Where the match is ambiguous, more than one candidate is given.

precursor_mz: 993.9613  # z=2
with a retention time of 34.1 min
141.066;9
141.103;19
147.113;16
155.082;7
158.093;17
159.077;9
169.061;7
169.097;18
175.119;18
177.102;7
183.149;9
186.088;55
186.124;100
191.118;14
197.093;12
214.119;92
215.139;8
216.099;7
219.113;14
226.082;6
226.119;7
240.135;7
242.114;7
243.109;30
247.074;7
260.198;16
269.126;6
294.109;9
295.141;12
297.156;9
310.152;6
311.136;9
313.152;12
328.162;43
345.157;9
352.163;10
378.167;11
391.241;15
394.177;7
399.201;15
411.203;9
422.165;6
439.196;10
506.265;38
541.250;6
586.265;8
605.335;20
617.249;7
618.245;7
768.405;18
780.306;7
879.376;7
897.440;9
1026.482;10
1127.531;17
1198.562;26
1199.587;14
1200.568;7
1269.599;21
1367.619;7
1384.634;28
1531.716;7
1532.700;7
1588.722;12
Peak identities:
y1: 147.113
y2: 260.198
y3: 391.241
y4: 506.265
y5: 605.335
y6: 768.405
y7: 897.440
y8: 1026.482
y9: 1127.531
y10: 1198.562
y11: 1269.599
y12: 1384.634
y14: 1588.722
b2: 214.119
b3: 328.162
b4: 399.201
y12-NH3: 1367.619
b2-NH3: 197.093
b3-H2O: 310.152
b3-NH3: 311.136
b5-NH3: 439.196
b6-NH3: 586.265
a2: 186.124
NA-CO internal: 158.093
NA internal: 186.088
NAG internal: 243.109
DM internal: 247.074
YVD internal: 378.167
Likeliest peptide: NVNAGFN(+0.98)AATEEYVDMIK
Assignment confidence: 99%
Calculated mass: 1985.9041 Da; Mass error: +2.0 ppm; Explained intensity: 67%; Bonds covered: 15 of 17

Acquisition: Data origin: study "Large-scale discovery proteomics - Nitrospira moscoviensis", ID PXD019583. The sample was prepared from Nitrospira moscoviensis. The sample: strain: M-1; genome: NZ_CP011801.1; material: cells; medium: NOB mineral salts medium with nitrite; setting: membrane bioreactor, steady state; extract: membrane protein fraction (DDM solubilised). Proteins were subjected to digestion with trypsin. Data were collected on Q Exactive.